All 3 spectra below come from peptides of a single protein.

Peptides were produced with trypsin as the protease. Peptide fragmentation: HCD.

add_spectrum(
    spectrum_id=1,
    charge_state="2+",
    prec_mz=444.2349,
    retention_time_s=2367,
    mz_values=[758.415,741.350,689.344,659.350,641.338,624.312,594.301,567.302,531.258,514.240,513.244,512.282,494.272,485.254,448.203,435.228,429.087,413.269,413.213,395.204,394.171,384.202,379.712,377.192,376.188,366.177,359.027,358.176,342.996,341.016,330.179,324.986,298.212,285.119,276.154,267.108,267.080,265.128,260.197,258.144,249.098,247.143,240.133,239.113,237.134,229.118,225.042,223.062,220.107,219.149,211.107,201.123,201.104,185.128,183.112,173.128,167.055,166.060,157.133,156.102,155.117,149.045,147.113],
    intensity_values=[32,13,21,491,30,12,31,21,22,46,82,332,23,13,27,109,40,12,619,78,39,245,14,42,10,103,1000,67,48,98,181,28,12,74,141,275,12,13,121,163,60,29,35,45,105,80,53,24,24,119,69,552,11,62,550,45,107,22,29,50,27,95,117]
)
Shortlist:
1. EVFVHEK (99%)
Interpreted peaks: y3 = 413.213 | a2 = 201.123 | y5 = 659.350 | y4 = 512.282 | internal-HE = 267.108 | internal-FVH = 384.202 | y5^2+ = 330.179 | y2-18 = 258.144 | y2 = 276.154 | internal-VF-28 = 219.149 | y1 = 147.113 | precursor-18^2+ = 435.228 | internal-VH = 237.134 | internal-VHE = 366.177 | internal-FVHE = 513.244 | b2 = 229.118 | y3-18 = 395.204 | b2-18 = 211.107 | b3-18 = 358.176 | internal-HE-18 = 249.098 | internal-HE-28 = 239.113 | y6 = 758.415 | b5-18 = 594.301 | y5-18 = 641.338 | internal-VF = 247.143 | y4-18 = 494.272 | y6^2+ = 379.712 | b6 = 741.350 | b3 = 376.188

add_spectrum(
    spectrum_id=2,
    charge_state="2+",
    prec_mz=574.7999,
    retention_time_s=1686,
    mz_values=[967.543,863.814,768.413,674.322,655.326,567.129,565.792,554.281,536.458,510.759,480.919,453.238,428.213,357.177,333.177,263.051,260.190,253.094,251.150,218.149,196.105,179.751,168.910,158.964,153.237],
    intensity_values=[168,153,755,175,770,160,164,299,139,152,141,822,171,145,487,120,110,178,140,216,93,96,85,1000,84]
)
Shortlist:
1. KDHLTGAHNR (99%)
Interpreted peaks: y8^2+ = 453.238 | y6 = 655.326 | y7 = 768.413 | y5 = 554.281 | internal-DH = 253.094 | precursor-18^2+ = 565.792 | y9^2+ = 510.759 | internal-HL = 251.150

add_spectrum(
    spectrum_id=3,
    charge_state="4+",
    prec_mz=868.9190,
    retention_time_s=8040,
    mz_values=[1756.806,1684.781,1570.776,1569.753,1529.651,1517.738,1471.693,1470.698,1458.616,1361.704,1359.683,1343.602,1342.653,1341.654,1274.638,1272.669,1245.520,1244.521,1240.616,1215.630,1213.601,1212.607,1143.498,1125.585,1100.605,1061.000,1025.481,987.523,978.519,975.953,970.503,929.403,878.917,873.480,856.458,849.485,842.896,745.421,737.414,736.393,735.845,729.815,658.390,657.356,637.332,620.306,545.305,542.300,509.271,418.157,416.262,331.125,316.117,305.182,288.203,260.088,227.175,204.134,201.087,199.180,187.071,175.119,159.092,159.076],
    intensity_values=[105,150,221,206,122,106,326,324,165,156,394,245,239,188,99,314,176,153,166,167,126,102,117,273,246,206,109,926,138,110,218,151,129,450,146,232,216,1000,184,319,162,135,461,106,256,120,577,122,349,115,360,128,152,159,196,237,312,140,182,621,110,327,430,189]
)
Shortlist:
1. IIWEFADHLSEEVDAEASASGDINQSLEQLR (99%)
Interpreted peaks: y6 = 745.421 | y8 = 987.523 | a2 = 199.180 | y4 = 545.305 | y5 = 658.390 | y7 = 873.480 | Imm-W = 159.092 | y12 = 1359.683 | y3 = 416.262 | y1 = 175.119 | b12 isotope = 1471.693 | b12 = 1470.698 | y11 = 1272.669 | b2 = 227.175 | b9 = 1125.585 | y9 = 1100.605 | y12-17 = 1342.653 | internal-SGD = 260.088 | y15-18 = 1570.776 | y8-17 = 970.503 | b14^2+ = 842.896 | b13 = 1569.753 | y2 = 288.203 | internal-AS = 159.076 | b11 = 1341.654 | internal-AE = 201.087 | y10 = 1215.630 | b12^2+ = 735.845 | b14 = 1684.781 | y7-17 = 856.458 | internal-ASGD = 331.125 | b10 isotope = 1213.601 | b4 = 542.300 | internal-AD = 187.071 | y14 = 1517.738 | b10 = 1212.607

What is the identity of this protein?
diguanylate cyclase (B9G79_11600, A0A1Z3N9L6, Bdellovibrio bacteriovorus).

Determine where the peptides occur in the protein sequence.
IIWEFADHLSEEVDAEASASGDINQSLEQLR (111-141), KDHLTGAHNR (201-210), EVFVHEK (309-315).

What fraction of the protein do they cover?
13% of the protein: 48 of 369 residues.